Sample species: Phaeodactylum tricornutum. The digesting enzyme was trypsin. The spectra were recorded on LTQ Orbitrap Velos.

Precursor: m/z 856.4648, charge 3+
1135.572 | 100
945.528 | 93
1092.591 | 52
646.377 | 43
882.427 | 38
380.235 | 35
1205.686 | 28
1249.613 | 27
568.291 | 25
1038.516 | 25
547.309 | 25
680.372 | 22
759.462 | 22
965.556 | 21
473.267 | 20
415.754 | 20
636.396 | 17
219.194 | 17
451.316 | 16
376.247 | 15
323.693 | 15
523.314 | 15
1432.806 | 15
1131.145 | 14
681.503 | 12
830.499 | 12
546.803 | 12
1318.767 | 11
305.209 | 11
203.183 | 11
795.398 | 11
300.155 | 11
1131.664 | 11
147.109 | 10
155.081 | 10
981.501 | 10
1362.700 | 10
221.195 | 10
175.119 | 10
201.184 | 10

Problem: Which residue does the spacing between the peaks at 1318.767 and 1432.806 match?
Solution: Observed 114.039, residue mass 114.043, matched to asparagine (N).

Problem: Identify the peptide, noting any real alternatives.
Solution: (+304.21)-GANVLADFLLNPGVSDLTGSFR
Reliability: 0.99

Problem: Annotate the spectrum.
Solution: {"int. PG": 155.08, "y(1)": 175.12, "int. LAD": 300.16, "cleaved tag": 305.21, "b(3)": 547.31, "y(11)(2+)": 568.29, "b(4)": 646.38, "y(6)": 680.37, "b(5)": 759.46, "y(7)": 795.40, "b(6)": 830.50, "y(8)": 882.43, "b(7)": 945.53, "y(9)": 981.50, "y(10)": 1038.52, "b(8)": 1092.59, "y(11)": 1135.57, "b(9)": 1205.69, "y(12)": 1249.61, "b(10)": 1318.77, "y(13)": 1362.70, "b(11)": 1432.81}

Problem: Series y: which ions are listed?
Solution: y1, y6, y7, y8, y9, y10, y11, y12 and y13.

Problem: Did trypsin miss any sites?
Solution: It has none.